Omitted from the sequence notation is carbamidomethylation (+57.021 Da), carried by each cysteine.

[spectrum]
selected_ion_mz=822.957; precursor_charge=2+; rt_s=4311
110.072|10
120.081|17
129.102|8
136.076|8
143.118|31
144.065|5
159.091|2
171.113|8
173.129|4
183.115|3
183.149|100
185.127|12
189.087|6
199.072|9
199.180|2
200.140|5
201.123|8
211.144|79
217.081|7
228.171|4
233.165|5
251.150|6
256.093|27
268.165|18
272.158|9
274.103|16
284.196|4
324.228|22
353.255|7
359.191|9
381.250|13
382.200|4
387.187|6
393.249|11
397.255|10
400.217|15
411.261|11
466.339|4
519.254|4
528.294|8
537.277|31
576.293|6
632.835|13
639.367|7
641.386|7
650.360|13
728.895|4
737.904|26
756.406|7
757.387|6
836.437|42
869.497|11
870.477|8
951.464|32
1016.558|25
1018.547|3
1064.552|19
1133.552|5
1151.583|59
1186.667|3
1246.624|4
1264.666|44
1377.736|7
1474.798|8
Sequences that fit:
  GIPILSLDWLHQSR(+10) | 99%
Molecular formula: C69[13C]6H119N17[15N]4O20
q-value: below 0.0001
Protein: Mediator of DNA damage checkpoint protein 1 (MDC1, Q14676)
Residues: 1944-1957
Organism: Homo sapiens
Observed mass: 1643.899 Da
Ion assignments:
- y(1), 185.13
- y(2), 272.16
- y(3), 400.22
- y(4), 537.28
- y(5), 650.36
- y(6), 836.44
- y(7), 951.46
- y(8), 1064.55
- y(9), 1151.58
- y(9)(2+), 576.29
- y(10), 1264.67
- y(10)(2+), 632.84
- y(11), 1377.74
- y(12), 1474.80
- y(12)(2+), 737.90
- b(2), 171.11
- b(3), 268.17
- b(4), 381.25
- y(12)-H2O(2+), 728.90
- a(2), 143.12
- a(4), 353.26
- int LS-CO, 173.13
- int LS-H2O, 183.12
- int IP-CO, 183.15
- int LS, 201.12
- int IP, 211.14
- int LH, 251.15
- int IPI, 324.23
- int PILS, 411.26
- int PILSLD, 639.37
- imm. H, 110.07
- imm. W, 159.09

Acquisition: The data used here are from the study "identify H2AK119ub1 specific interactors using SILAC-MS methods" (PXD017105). The sample was prepared from Homo sapiens. Sample details: strain: HEK293T; material: nuclear extract pull-down; extract: mononucleosome pull-down, in-gel digest; bait: H2AK119ub1 mononucleosome and unmodified H2A mononucleosome mixed. Digestion enzyme: trypsin. The spectra come from Q Exactive, and fragmentation was by HCD.